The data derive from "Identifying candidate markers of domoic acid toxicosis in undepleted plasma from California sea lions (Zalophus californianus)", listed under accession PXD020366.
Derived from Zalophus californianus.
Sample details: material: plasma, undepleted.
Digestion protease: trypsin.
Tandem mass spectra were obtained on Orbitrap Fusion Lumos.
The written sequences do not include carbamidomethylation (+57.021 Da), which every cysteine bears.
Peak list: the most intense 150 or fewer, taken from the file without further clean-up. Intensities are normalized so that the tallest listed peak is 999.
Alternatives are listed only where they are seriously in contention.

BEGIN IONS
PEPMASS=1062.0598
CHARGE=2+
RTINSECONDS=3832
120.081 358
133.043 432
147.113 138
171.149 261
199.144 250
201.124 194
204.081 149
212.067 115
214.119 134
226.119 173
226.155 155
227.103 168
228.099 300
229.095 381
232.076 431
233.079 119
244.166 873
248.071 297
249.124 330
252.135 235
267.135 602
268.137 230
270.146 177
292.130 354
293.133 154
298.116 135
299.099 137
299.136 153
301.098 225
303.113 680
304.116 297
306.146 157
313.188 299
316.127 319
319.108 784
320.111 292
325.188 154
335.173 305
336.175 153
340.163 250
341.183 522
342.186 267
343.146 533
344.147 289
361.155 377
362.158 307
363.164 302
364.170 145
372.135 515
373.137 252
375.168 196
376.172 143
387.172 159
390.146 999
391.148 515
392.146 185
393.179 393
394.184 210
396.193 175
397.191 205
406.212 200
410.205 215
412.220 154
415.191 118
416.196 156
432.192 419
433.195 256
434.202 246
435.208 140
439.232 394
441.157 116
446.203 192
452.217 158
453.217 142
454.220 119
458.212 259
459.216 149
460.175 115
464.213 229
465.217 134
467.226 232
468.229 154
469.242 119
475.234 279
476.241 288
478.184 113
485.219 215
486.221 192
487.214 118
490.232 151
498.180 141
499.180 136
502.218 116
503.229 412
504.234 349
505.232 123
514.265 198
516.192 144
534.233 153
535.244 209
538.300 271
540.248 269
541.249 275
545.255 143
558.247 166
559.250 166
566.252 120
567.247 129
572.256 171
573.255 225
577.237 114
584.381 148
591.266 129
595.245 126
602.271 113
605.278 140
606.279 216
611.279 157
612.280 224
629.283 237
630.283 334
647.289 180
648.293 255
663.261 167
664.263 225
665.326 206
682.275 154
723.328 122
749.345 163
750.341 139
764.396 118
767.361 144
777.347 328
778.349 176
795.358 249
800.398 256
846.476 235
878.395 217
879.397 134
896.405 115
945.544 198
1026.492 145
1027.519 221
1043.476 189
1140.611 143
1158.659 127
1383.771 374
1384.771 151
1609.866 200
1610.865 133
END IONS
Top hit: VVNNSPEPQNVVFDVQIPK - high, 90%
Formula: C95H151N25O30 | Monoisotopic mass: 2122.1059 Da | Precursor error: -0.4 ppm | Matched intensity: 13% | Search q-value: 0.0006 | Protein: Inter-alpha-trypsin inhibitor heavy chain H2 isoform X1 (ITIH2, A0A6J2CZC3) | Protein positions: 94-112 | Species: Zalophus californianus | Stretches of unproven order: N4-S5, P6-E7, P8-Q9, N10-V11, F13-D14, V15-I17
Labelled peaks: 120.081 [immonium F]; 147.113 [y1]; 171.149 [a2]; 199.144 [b2]; 226.155 [y2-H2O]; 244.166 [y2]; 313.188 [b3]; 410.205 [b4-NH3]; 514.265 [b5]; 584.381 [y5]; 723.328 [b7-NH3]; 846.476 [y7]; 945.544 [y8]; 1158.659 [y10]; 1383.771 [y12]; 1384.771 [y12 M+1]; 1609.866 [y14]; 1610.865 [y14 M+1]